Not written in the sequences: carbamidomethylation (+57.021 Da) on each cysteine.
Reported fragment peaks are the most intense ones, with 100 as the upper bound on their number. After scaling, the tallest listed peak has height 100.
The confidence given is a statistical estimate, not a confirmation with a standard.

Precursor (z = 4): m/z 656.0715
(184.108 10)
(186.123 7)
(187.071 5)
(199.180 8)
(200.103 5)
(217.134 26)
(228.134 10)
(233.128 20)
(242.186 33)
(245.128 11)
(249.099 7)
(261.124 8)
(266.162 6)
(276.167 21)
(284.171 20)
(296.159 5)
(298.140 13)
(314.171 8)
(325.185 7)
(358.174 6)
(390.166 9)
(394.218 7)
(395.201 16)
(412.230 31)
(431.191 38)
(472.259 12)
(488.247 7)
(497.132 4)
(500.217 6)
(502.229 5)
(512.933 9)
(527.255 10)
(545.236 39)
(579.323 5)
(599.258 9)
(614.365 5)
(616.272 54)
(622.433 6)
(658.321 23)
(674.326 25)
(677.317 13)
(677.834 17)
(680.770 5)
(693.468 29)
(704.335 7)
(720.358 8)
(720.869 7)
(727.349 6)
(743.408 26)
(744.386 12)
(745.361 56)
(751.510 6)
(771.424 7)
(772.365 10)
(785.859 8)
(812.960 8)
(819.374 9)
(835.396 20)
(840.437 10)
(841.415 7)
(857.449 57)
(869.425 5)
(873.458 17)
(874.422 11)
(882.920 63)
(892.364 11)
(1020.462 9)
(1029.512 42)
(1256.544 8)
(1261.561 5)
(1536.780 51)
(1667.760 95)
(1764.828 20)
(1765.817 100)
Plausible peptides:
* IKAPFGENPPYEEFEKAFDQHK (99%)
Elemental formula: C122H173N29O36
Mass error: -1.1 ppm
Explained intensity: 46%
Source protein: Uncharacterized aminotransferase OR putativesoluble hydrogenase, small subunit (NVIE_011960, A0A060HFQ8)
Location: 105-126
Organism: Nitrososphaera viennensis
Matched peaks:
1667.76	y13+
882.92	y14++
857.45	b8+
745.36	y6+
545.24	int PFGEN
431.19	int PFGE
242.19	b2+
412.23	y3+
743.41	b7+
674.33	y5+
284.17	y2+
1764.83	y14+
873.46	y7+
395.20	y3-NH3+
874.42	prec+++
527.26	y4+
390.17	int PYE
785.86	y12++
394.22	y3-H2O+
704.34	y11++
266.16	y2-H2O+
727.35	y6-H2O+
358.17	int PPY
614.37	b6+

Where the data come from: Species: Nitrososphaera viennensis EN76. The sample: strain: EN76; material: cells; treatment: copper limitation (TETA chelator); time: 13 days; extract: TRIzol protein extract. The proteins underwent trypsin digestion. Acquisition instrument: Q Exactive Plus. Processing: isotope clusters collapsed and converted to charge 1; other peaks left as measured.